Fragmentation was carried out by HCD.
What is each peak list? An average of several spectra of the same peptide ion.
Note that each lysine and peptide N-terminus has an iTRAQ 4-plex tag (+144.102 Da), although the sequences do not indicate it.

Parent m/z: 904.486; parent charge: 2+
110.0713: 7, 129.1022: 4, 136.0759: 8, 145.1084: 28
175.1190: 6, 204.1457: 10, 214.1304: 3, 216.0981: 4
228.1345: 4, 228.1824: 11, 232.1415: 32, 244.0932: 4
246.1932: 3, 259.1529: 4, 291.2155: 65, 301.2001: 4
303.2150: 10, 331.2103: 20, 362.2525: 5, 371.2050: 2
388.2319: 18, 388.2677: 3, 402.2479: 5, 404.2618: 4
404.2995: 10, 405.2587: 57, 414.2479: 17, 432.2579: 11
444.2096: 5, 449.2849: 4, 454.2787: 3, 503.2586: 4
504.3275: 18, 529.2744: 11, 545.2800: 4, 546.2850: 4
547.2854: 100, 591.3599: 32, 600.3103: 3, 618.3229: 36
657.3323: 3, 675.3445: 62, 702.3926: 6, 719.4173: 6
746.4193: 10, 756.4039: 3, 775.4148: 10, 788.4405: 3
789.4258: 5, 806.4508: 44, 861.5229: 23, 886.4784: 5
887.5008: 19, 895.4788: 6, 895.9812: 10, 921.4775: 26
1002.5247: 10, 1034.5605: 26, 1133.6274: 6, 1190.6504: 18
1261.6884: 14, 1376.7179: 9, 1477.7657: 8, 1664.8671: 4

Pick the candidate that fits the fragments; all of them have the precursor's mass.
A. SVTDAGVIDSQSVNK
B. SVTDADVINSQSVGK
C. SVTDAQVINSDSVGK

Option: A; peptide: SVTDAGVIDSQSVNK. For the b and y ions, the match counts are 21 for A, 10 for B and 10 for C.

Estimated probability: 0.99
Interpreted peaks: 547.2854: b4 | 291.2155: y1 | 675.3445: b6 | 405.2587: y2 | 806.4508: y6 | 618.3229: b5 | 232.1415: b1 | 591.3599: y4 | 145.1084: intact tag | 921.4775: y7 | 1034.5605: y8 | 331.2103: b2 | 887.5008: b8 | 504.3275: y3 | 1190.6504: y10 | 388.2319: y2-NH3 | 414.2479: b3-H2O | 1261.6884: y11 | 529.2744: b4-H2O | 432.2579: b3 | 204.1457: a1 | 303.2150: a2 | 895.9812: precursor-NH3^2 | 1002.5247: b9 | 1376.7179: y12 | 1477.7657: y13 | 719.4173: y5 | 702.3926: y5-NH3 | 895.4788: precursor-H2O^2 | 1133.6274: y9 | 444.2096: IDSQ internal | 789.4258: y6-NH3 | 216.0981: SQ internal | 228.1345: AGV internal | 244.0932: DAG internal | 404.2618: a3 | 657.3323: b6-H2O | 756.4039: b7-H2O | 600.3103: b5-H2O | 788.4405: y6-H2O